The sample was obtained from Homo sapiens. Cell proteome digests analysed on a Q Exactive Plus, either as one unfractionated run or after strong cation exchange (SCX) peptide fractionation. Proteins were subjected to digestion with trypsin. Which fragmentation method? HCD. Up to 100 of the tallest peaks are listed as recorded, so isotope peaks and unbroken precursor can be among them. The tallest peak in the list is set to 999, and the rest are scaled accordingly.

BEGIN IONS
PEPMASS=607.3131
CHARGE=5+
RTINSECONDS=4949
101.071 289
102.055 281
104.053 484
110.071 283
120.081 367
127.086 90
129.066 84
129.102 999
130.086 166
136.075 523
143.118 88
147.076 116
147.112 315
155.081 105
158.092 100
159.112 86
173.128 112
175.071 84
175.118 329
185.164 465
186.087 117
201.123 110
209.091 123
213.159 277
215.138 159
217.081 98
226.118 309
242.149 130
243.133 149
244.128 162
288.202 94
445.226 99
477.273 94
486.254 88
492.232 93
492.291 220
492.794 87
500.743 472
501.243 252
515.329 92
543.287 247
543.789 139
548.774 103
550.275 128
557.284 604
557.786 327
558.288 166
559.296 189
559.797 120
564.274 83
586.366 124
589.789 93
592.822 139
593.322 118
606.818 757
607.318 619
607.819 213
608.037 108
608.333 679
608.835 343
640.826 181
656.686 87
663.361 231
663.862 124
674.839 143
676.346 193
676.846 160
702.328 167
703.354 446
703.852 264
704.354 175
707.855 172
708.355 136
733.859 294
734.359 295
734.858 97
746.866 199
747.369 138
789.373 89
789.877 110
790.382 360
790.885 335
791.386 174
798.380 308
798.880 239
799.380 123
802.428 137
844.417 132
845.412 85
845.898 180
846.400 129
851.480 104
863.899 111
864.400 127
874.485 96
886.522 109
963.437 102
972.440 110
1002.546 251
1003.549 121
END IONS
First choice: DKGTGREQQIVIQSSGGLSKDDIENMVK - 99%
PTMs: none; Molecular formula: C125H214N38O47S; Monoisotopic mass: 3031.5244 Da; Bonds covered: 11 of 27; Protein's organism: Homo sapiens; Residues the ladder does not order: D1-K2, G3-Q9, V11-I12, G17-L18, S19-K20, D21-V27
Assignments: 129.102 (y1-H2O), 557.284 (b10 2+), 104.053 (imm(M)), 500.743 (b9 2+), 703.354 (y13 2+), 790.382 (y15 2+), 790.885 (y15 2+ M+1), 557.786 (b10 2+ M+1), 147.112 (y1), 226.118 (b2-H2O), 101.071 (imm(Q)), 102.055 (imm(E)), 703.852 (y13 2+ M+1), 501.243 (b9 2+ M+1), 543.287 (b15 3+), 663.361 (b12 2+), 746.866 (y14 2+), 845.898 (y16-NH3 2+), 704.354 (y13 2+ M+2), 791.386 (y15 2+ M+2), 130.086 (y1-NH3), 558.288 (b10 2+ M+2), 244.128 (b2), 674.839 (y12 2+), 747.369 (y14 2+ M+1), 846.400 (y16-NH3 2+ M+1), 663.862 (b12 2+ M+1), 548.774 (b10-NH3 2+), 963.437 (y8), 589.789 (y10 2+), 492.232 (b9-NH3 2+)